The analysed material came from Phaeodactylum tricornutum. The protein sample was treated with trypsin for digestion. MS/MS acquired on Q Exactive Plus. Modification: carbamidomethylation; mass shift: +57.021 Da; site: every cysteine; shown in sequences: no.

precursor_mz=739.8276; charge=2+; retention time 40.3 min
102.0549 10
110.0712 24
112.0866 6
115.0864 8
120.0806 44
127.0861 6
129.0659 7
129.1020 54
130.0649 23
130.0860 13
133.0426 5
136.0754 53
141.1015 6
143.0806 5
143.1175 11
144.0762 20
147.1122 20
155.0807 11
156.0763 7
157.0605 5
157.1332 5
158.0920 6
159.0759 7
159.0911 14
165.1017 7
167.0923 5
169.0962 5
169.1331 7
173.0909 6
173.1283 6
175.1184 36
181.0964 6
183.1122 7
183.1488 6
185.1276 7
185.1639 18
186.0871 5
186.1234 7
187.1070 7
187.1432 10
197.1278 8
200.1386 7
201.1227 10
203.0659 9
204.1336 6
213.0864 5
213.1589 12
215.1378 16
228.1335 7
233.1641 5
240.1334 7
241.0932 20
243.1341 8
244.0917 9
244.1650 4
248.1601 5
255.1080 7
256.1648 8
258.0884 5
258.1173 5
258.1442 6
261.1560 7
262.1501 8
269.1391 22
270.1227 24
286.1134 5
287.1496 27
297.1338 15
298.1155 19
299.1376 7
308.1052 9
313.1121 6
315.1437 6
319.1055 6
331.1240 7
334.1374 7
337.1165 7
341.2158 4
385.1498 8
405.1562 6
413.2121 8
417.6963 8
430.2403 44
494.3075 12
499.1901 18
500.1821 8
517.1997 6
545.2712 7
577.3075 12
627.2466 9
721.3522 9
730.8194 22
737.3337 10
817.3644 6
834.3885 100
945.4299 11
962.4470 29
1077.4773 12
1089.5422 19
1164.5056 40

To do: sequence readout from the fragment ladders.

Neutral mass 1477.641 Da (precursor m/z 739.8276, 2+).

The y-ion series, read from the C-terminus, with a start of 19.018 (water plus a proton):
y1 175.1184: +156.1006 = R
y2 262.1501: +87.0317 = S
y4 430.2403: +168.0902 = a gap, perhaps A + P
y5 577.3075: +147.0672 = F
y6 737.3337: +160.0262 = C(+57.02)
y7 834.3885: +97.0548 = P
y8 962.4470: +128.0585 = Q
y9 1077.4773: +115.0303 = D
y10 1164.5056: +87.0283 = S
MH+ exceeds the last y ion by 314.14, corresponding to a gap, perhaps Q + W

We read the b series from the N-terminus, starting from a proton (1.007):
b2 315.1437: +314.1364 = a gap, perhaps Q + W
b4 517.1997: +202.0560 = a gap, perhaps D + S

Combined: [314.1364 Da]SDQPCF[168.0902 Da]SR. These steps give only the mass of each gap.

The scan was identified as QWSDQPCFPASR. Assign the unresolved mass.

314.1364 = QW (calculated 314.138)
168.0902 = PA (calculated 168.090)
Calculated mass 1477.641 Da; observed 1477.641 Da.

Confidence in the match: 99%
Fragment assignments: y7 (834.3885); imm. F (120.0806); y4 (430.2403); y10 (1164.5056); y1 (175.1184); y8 (962.4470); a2 (287.1496); precursor-H2O^2+ (730.8194); b2-NH3 (298.1155); b4-H2O (499.1901); b2-H2O (297.1338); imm. W (159.0911); y9 (1077.4773); y5 (577.3075); y6 (737.3337); int. SD (203.0659); b5-H2O (627.2466); int. CF (308.1052); int. DQ (244.0917); y4-NH3 (413.2121); b3-NH3 (385.1498); y2 (262.1501); y7^2+ (417.6963); int. SDQ (331.1240); int. AS (159.0759); b2 (315.1437); int. PA-CO (141.1015); y7-NH3 (817.3644); imm. R-NH3 (112.0866); int. PCF (405.1562); b4 (517.1997); y1-NH3 (158.0920); int. SDQ-H2O (313.1121); int. PA (169.0962); imm. C(cam) (133.0426); int. PC (258.0884)